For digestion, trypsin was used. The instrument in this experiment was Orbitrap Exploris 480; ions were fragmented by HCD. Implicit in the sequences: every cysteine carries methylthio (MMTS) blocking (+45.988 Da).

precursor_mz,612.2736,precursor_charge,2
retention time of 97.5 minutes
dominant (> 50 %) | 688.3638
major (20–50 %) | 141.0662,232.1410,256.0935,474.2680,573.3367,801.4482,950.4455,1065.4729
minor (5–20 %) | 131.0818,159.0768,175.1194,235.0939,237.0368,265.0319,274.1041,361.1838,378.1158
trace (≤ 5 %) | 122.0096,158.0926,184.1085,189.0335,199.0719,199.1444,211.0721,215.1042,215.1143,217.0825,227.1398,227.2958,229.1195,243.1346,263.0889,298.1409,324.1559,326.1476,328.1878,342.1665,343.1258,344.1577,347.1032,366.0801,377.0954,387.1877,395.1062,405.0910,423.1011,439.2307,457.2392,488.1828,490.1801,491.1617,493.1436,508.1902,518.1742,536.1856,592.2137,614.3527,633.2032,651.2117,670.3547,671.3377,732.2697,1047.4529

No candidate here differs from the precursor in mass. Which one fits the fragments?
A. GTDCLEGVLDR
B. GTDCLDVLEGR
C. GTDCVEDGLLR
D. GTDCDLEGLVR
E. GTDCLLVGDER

It is B, GTDCLDVLEGR. Matched b and y ions stand at 9 for A, 14 for B, 9 for C, 9 for D and 9 for E.

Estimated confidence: 0.99
Ions assigned: y6 = 688.36; y5 = 573.34; y7 = 801.45; y9 = 1065.47; y4 = 474.27; y8 = 950.45; b3-H2O = 256.09; y2 = 232.14; b2-H2O = 141.07; a2 = 131.08; b3 = 274.10; y3 = 361.18; b2 = 159.08; int(DC-CO) = 237.04; int(DC) = 265.03; int(CL-CO) = 235.09; int(DCL) = 378.12; y1 = 175.12; b4 = 423.10; a4 = 395.11; int(DCLD) = 493.14; a5 = 508.19; int(TD) = 217.08; int(TD-H2O) = 199.07; int(LDV) = 328.19; b5-H2O = 518.17; y1-NH3 = 158.09; y4-NH3 = 457.24; b6-H2O = 633.20; int(CL) = 263.09; y6-NH3 = 671.34; int(TDC) = 366.08; y2-NH3 = 215.11; b4-H2O = 405.09; b5 = 536.19; int(LE) = 243.13; int(LD) = 229.12; y6-H2O = 670.35; int(DV) = 215.10; y3-NH3 = 344.16; y9-H2O = 1047.45; b7-H2O = 732.27; b6 = 651.21